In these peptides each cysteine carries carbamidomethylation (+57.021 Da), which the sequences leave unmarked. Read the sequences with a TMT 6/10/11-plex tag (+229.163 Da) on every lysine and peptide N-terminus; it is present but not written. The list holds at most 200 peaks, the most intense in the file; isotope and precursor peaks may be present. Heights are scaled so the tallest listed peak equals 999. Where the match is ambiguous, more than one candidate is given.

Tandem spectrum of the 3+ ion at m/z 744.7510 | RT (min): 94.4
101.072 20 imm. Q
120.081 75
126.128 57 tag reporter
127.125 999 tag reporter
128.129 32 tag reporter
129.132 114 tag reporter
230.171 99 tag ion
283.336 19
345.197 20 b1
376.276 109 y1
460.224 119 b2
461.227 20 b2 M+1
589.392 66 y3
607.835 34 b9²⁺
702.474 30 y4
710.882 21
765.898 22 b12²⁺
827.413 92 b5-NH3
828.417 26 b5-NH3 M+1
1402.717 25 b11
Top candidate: DDLRDVLASMGQLNVK (highly likely)
PTMs: only the fixed ones
Theoretical neutral mass: 2231.2349 Da
Cleavages seen: 7 of 15
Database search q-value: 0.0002
Species: Danio rerio
Measured neutral mass: 2231.231 Da
Residues the ladder does not order: L3-S9, M10-G11, N14-V15

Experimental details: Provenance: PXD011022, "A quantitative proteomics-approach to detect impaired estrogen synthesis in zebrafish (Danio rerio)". The sample was obtained from Danio rerio. Sample conditions: material: testis; time: 21 days exposure. The protease here was trypsin. Data were collected on Q Exactive.